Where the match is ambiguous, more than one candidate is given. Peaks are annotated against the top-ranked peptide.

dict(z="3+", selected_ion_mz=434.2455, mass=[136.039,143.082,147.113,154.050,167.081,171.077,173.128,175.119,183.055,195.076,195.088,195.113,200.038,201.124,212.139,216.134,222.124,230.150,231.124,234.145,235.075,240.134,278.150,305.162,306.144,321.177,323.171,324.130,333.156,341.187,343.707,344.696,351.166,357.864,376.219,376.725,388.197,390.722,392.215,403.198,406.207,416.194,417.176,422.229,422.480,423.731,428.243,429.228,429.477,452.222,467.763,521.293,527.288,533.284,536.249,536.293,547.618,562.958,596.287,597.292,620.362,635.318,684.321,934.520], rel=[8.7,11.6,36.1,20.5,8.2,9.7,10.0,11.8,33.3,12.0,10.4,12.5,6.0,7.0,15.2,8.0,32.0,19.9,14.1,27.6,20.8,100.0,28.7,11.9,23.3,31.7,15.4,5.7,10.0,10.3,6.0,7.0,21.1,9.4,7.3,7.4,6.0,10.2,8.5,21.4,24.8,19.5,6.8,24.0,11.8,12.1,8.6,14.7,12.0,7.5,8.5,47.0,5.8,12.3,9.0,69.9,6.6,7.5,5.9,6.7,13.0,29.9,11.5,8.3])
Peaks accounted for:
y1: 147.113
b2-H2O: 212.139
y2-H2O: 216.134
b2: 230.150
y2: 234.145
y3: 321.177
internal HGE: 324.130
b6++: 341.187
y10+++: 357.864
b7++: 390.722
precursor-H2O+++: 428.243
y9++: 467.763
y5: 521.293
y10-H2O++: 527.288
b5-NH3: 536.249
y10++: 536.293
y6: 620.362
y9: 934.520
ID: TKHGEKVSLSSK
How sure: confident, 99%
Mods: none
Monoisotopic mass: 1299.7147 Da
Mass error: +0.0 ppm
Source protein: DNA repair protein RAD50 (RAD50, Q92878)
Location: 121-132
Taxon: Homo sapiens
Residues whose order the peaks leave open: T1-K2, G4-K6, S8-L9

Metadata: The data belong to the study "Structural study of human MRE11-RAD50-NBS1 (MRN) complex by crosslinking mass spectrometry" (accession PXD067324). The origin of the sample is Homo sapiens. Sample details: material: purified recombinant MRN complex with ATM and DNA; strain: Expi293F (expression host); treatment: BS3 crosslinking with 80 bp dsDNA, ATP and ATM; extract: in-gel trypsin digest. Protease for the digest: trypsin. Instrument = Orbitrap Exploris 480. Fragment m/z values are singly charged equivalents where a charge could be assigned, and as recorded otherwise.